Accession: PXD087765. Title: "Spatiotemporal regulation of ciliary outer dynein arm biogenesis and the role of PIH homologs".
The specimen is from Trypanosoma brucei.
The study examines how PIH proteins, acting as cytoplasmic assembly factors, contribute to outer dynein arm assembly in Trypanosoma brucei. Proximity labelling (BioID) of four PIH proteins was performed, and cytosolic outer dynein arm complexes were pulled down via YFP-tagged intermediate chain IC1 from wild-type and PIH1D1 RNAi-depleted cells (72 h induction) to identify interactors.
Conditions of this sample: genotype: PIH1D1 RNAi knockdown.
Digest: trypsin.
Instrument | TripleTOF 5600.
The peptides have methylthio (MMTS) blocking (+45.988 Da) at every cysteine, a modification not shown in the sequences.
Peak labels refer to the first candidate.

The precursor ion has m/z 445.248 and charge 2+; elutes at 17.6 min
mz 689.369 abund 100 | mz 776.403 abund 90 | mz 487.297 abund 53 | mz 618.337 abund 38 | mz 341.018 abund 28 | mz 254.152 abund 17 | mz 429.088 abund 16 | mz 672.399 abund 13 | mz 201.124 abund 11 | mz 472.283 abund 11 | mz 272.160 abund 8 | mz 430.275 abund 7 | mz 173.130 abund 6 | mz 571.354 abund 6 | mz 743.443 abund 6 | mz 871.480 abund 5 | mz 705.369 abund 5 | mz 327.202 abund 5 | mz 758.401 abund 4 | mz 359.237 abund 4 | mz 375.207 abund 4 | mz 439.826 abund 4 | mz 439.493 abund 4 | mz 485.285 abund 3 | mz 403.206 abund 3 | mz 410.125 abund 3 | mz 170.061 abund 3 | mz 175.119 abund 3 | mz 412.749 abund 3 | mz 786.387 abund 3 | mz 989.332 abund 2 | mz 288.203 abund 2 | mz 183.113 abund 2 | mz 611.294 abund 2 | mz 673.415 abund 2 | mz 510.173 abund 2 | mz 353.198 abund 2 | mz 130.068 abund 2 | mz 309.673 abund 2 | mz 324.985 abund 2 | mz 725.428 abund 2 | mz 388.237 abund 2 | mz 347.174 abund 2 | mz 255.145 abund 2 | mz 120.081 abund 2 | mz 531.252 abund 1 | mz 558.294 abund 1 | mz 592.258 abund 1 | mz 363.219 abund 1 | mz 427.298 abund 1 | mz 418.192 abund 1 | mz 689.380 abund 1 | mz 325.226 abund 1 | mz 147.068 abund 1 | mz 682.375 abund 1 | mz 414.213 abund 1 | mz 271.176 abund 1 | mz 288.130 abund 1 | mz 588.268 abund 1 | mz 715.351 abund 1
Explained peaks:
y_1 +R: 175.12
y_2 +I: 288.20
y_3 +A: 359.24
y_4 +A: 430.28
y_5 +G: 487.30
y_6 +M: 618.34
y_6++: 309.67
y_7 +A: 689.38
y_8 +S: 776.40
b_2 +IS: 201.12
b_3 +A: 272.16
b_4 +M: 403.21
b_6 +GA: 531.25
y_2-NH3: 271.18
y_8-H2O: 758.40
b_2-H2O: 183.11
b_3-H2O: 254.15
a_2: 173.13
a_4: 375.21
Sequence: ISAMGAAIR - 99%
Modified residues: none | Formula: C37H68N12O11S | Theoretical neutral mass: 888.4851 Da | Precursor neutral mass: 888.481 Da | Residues the ladder does not order: none